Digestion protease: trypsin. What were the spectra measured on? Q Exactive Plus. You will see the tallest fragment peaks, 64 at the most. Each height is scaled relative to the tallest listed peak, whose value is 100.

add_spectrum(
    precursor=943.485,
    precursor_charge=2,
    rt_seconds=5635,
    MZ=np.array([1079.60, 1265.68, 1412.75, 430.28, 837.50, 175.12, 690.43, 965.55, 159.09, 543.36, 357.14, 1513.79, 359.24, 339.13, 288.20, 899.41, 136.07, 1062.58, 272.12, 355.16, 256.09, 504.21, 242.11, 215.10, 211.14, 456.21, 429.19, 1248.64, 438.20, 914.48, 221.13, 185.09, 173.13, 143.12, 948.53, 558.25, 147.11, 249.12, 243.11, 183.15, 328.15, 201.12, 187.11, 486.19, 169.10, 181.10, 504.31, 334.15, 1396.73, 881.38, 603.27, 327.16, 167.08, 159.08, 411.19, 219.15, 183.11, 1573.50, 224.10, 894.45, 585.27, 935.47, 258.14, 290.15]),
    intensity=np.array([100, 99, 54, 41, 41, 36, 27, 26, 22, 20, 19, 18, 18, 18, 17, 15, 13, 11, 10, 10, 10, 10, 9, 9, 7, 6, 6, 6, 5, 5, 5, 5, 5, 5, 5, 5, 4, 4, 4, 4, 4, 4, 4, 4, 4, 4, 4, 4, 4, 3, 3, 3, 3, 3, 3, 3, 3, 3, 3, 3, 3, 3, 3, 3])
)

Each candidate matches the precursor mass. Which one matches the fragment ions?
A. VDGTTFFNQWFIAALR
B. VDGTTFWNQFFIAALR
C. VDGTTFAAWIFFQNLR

Option B: VDGTTFWNQFFIAALR. Counting the matched b and y ions gives 11 for A, 14 for B and 7 for C.

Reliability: 0.99
Ion assignments:
- 175.12: y1
- 288.20: y2
- 359.24: y3
- 430.28: y4
- 543.36: y5
- 690.43: y6
- 837.50: y7
- 965.55: y8
- 1079.60: y9
- 1265.68: y10
- 1412.75: y11
- 1513.79: y12
- 215.10: b2
- 272.12: b3
- 948.53: y8-NH3
- 1248.64: y10-NH3
- 355.16: b4-H2O
- 456.21: b5-H2O
- 603.27: b6-H2O
- 187.11: a2
- 159.08: internal GT
- 221.13: internal TF-CO
- 243.11: internal NQ
- 249.12: internal TF
- 334.15: internal FW
- 159.09: Imm-W